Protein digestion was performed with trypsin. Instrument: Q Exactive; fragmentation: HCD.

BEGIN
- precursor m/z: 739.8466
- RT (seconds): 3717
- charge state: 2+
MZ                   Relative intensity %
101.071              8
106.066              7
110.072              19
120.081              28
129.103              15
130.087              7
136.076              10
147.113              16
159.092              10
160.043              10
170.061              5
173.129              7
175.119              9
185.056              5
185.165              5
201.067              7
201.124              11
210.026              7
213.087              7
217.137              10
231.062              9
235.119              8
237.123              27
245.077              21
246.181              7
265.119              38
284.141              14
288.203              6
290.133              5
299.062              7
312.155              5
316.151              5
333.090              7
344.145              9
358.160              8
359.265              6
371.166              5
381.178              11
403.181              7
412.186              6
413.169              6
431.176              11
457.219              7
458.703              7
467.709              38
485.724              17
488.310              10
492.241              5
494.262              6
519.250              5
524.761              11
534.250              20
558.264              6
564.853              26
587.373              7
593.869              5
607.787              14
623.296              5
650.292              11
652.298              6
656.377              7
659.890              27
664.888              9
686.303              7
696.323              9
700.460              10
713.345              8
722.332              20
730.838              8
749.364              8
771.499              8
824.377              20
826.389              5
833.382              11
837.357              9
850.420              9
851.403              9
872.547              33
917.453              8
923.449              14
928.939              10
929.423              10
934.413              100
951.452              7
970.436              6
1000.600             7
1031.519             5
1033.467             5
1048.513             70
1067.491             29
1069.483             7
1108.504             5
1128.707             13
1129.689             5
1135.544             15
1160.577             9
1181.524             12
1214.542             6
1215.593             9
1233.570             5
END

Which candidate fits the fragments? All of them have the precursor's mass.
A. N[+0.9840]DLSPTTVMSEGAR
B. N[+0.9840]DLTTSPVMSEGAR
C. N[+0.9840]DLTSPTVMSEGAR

A, i.e. N[+0.9840]DLSPTTVMSEGAR.

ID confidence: 0.98
Assigned peaks: y1 = 175.119 | b2 = 231.062 | a3 = 316.151 | b3 = 344.145 | a4 = 403.181 | b4-H2O = 413.169 | b4 = 431.176 | y5 = 519.250 | y10++ = 524.761 | y6 = 650.292 | prec-H2O++ = 730.838 | y7 = 749.364 | y8-NH3 = 833.382 | y8 = 850.420 | y9 = 951.452 | y10 = 1048.513 | y11 = 1135.544